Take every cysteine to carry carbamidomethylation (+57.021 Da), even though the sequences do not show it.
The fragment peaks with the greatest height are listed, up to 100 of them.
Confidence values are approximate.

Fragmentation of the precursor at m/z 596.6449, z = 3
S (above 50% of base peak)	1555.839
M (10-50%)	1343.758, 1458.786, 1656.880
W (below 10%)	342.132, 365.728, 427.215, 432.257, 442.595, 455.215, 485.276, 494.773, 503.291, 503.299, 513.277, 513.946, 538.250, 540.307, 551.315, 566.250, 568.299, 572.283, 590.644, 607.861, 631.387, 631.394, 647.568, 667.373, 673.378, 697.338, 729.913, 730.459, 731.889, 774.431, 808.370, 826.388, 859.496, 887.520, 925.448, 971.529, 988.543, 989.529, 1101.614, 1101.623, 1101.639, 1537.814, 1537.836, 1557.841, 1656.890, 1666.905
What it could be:
  MTPDEILEEVKASGLR (99%)
Modifications: none
Calculated mass: 1786.9135 Da
Error: -0.4 ppm
Backbone bonds with an ion: 12 of 15
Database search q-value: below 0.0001
Protein match: NADH-quinone oxidoreductase subunit F (nuoF, A0A3M7TES4)
Organism: Chryseobacterium nematophagum
Neutral mass: 1786.913 Da
What each peak is:
432.257: y_4
503.291: y_5
631.387: y_6
730.459: y_7
365.728: y_7++
859.496: y_8
988.543: y_9
494.773: y_9++
1101.623: y_10
551.315: y_10++
607.861: y_11++
1343.758: y_12
1458.786: y_13
1555.839: y_14
1656.880: y_15
485.276: y_5-H2O
971.529: y_9-NH3
1537.814: y_14-H2O
590.644: parent-H2O+++
342.132: internal-PDE
455.215: internal-PDEI
568.299: internal-PDEIL
697.338: internal-PDEILE

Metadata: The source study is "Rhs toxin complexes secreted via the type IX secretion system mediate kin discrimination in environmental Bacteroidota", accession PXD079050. This sample is of Chryseobacterium nematophagum origin. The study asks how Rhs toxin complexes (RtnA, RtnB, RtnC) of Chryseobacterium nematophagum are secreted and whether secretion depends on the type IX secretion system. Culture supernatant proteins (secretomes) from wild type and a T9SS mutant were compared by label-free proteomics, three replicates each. Sample conditions: material: culture supernatant (secreted proteins); time: overnight culture; extract: TCA precipitation. Proteolytic enzyme: trypsin. Measurements were performed with timsTOF HT as the instrument.